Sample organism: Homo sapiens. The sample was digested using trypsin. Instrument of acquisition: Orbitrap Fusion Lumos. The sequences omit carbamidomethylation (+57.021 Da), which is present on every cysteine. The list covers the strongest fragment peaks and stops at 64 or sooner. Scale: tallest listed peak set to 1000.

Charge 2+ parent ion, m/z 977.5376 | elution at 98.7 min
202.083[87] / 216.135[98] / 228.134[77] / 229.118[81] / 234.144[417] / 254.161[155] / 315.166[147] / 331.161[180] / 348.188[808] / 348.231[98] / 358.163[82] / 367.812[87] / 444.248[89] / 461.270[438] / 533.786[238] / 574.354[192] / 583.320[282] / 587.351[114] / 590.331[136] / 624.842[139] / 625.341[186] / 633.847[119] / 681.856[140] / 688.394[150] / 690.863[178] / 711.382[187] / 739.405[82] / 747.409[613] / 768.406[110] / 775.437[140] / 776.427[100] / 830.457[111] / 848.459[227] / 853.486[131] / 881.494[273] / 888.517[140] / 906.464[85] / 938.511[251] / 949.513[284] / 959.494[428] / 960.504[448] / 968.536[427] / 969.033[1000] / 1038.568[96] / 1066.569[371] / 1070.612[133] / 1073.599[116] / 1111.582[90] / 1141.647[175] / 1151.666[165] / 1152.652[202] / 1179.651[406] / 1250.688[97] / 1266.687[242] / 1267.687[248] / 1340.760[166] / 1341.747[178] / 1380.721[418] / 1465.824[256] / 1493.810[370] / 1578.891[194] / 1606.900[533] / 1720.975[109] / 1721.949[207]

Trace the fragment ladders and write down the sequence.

Precursor (2+) at m/z 977.5376: neutral mass 1953.061 Da.

y ions, from the C-terminus, starting at water plus a proton (19.018):
y2 234.144: +215.126 = a gap that could be K + S
y3 348.188: +114.044 = N
y4 461.270: +113.082 = L/I
y5 574.354: +113.084 = L/I
y6 688.394: +114.040 = N
y7 775.437: +87.043 = S
y8 888.517: +113.080 = L/I
y10 1073.599: +185.082 = a gap that could be A + N, or G + Q
Taking the last y ion from MH+ leaves 880.47 = residues left unassigned

b series, N-terminal end first, starting from the mass of a proton (1.007):
b2 254.161: +253.154 = a gap that could be P + R
b 583.320: +329.159 = residues left unassigned
b 711.382: +128.062 = Q
b 768.406: +57.024 = G
b 881.494: +113.088 = L/I
b 938.511: +57.017 = G
b 1066.569: +128.058 = Q
b 1179.651: +113.082 = L/I
b 1266.687: +87.036 = S
b 1380.721: +114.034 = N
b 1493.810: +113.089 = L/I
b 1606.900: +113.090 = L/I
Remainder from the last b ion to MH+ minus water: 329.16 = residues left unassigned

These singly charged ions give only part of the sequence: {253.154}{329.159}QGLGQLSNLLN{215.126}. L is written for L/I.

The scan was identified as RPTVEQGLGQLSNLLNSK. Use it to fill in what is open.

RP accounts for the 253.154 gap (calc. 253.154).
TVE accounts for the 329.159 gap (calc. 329.159).
SK accounts for the 215.126 gap (calc. 215.127).
Peptide mass: 1953.064 Da (calculated).

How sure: 0.99
Peak assignments: [(202.083, "int. SN"), (216.135, "y2-18"), (228.134, "int. NL"), (229.118, "int. VE"), (234.144, "y2"), (254.161, "b2"), (315.166, "int. LSN"), (331.161, "y3-17"), (348.188, "y3"), (444.248, "y4-17"), (461.270, "y4"), (533.786, "b10(2+)"), (574.354, "y5"), (583.320, "b5"), (590.331, "b11(2+)"), (624.842, "b12-18(2+)"), (625.341, "b12-17(2+)"), (633.847, "b12(2+)"), (681.856, "b13-18(2+)"), (688.394, "y6"), (690.863, "b13(2+)"), (711.382, "b6"), (747.409, "b14(2+)"), (768.406, "b7"), (775.437, "y7"), (853.486, "a8"), (881.494, "b8"), (888.517, "y8"), (938.511, "b9"), (968.536, "p-18(2+)"), (969.033, "p-17(2+)"), (1038.568, "a10"), (1066.569, "b10"), (1073.599, "y10"), (1179.651, "b11"), (1266.687, "b12"), (1267.687, "b12 isotope"), (1380.721, "b13"), (1465.824, "a14"), (1493.810, "b14"), (1578.891, "a15"), (1606.900, "b15")]